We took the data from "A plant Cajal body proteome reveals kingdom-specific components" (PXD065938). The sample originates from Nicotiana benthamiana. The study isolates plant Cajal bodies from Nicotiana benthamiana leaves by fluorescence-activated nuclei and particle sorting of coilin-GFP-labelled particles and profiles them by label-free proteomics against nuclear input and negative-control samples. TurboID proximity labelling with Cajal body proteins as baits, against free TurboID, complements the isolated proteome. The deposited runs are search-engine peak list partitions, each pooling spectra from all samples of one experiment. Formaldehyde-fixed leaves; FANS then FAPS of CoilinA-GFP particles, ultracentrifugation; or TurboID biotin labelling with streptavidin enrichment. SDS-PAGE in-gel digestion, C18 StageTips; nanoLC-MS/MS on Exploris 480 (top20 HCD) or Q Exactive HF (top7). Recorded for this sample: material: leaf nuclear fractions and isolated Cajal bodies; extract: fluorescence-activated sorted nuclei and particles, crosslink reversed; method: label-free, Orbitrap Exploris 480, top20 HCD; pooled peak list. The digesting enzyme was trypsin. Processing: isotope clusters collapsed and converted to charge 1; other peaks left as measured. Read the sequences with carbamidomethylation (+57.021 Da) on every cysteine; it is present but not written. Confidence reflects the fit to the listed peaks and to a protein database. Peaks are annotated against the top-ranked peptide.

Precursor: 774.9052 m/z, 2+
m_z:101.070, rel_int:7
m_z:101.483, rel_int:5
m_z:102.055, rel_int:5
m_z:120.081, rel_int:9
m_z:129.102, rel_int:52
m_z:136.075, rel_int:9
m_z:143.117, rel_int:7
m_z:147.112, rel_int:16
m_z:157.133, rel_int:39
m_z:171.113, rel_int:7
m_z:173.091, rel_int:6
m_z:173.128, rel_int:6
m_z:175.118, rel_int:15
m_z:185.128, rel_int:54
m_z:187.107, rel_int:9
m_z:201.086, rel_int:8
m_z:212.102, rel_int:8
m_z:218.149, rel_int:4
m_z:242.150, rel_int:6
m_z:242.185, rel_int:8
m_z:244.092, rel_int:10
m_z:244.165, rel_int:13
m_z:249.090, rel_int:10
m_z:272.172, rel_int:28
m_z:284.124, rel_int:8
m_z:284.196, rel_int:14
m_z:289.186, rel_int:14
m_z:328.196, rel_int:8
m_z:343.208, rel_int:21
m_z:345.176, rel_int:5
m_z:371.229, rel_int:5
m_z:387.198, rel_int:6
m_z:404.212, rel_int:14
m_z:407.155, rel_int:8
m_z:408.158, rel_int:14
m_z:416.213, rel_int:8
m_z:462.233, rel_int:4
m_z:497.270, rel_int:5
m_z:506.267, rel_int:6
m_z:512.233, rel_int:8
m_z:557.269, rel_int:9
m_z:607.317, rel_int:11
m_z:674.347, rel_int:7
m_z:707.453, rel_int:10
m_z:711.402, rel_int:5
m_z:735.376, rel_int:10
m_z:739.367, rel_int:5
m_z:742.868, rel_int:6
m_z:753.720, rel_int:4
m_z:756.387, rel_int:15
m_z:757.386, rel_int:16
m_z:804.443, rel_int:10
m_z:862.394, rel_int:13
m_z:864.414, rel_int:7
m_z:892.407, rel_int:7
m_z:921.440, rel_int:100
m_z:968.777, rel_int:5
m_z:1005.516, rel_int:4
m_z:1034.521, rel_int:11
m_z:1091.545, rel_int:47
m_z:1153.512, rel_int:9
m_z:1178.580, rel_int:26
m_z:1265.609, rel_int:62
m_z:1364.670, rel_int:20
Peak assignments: [(101.070, "Q immonium"), (102.055, "E immonium"), (136.075, "Y immonium"), (143.117, "internal GI-CO"), (157.133, "a2"), (171.113, "internal GI"), (175.118, "y1"), (185.128, "b2"), (187.107, "internal VS"), (272.172, "y2"), (284.196, "b3"), (343.208, "y3"), (345.176, "internal SSGI"), (371.229, "b4"), (497.270, "b6-H2O"), (506.267, "y4"), (607.317, "y5"), (735.376, "y6"), (864.414, "y7"), (921.440, "y8"), (1034.521, "y9"), (1091.545, "y10"), (1178.580, "y11"), (1265.609, "y12"), (1364.670, "y13")]
Likeliest peptide: AIVSSGIGEQTYAPR
Confidence in the match: 99%
Runners-up: nothing close
Formula: C67H109N19O23; Share of listed intensity explained: 58%; Bonds covered: 13 of 14; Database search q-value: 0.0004; Precursor neutral mass: 1547.796 Da